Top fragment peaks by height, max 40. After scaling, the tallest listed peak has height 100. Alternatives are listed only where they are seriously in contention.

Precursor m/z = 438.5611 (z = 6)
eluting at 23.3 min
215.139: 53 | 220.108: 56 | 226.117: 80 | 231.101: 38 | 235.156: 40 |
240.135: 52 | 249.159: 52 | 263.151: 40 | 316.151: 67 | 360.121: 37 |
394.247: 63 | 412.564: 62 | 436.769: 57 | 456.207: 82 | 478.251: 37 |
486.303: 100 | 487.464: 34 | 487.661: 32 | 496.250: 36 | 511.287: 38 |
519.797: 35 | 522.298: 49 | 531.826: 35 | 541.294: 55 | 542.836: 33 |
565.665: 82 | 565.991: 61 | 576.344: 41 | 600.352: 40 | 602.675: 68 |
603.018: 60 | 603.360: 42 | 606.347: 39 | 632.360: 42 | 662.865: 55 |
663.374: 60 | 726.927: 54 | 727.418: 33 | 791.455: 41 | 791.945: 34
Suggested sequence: (+42.01)-SDKPDM(+15.99)AEIEKFDKSKLKKTET
Chance of being right: 90%
Modifications: acetylation on the N-terminus and oxidation on M6; Error: +0.8 ppm; Share of listed intensity explained: 27%; Backbone bonds with an ion: 8 of 21; Protein match: Thymosin beta-4 (TMSB4X, P62328); Protein positions: 2-23; Neutral mass: 2625.323 Da; Residues the ladder does not order: S1-M6, A7-E8, F12-D13, K14-L17, K19-T22
Peak assignments: y2-18 at 231.10; int. PDM(+15.99) at 360.12; int. DKPD at 456.21; y4 at 478.25; y9^2 at 531.83; y14^3 at 565.67; y5 at 606.35; y16^3 at 632.36; y11^2 at 662.87; y12^2 at 726.93; y13^2 at 791.46

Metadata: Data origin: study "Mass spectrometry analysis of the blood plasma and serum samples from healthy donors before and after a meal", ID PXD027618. In terms of species, the sample is from Homo sapiens. The samples were not digested with a protease. Mass spectrometer: Q Exactive HF.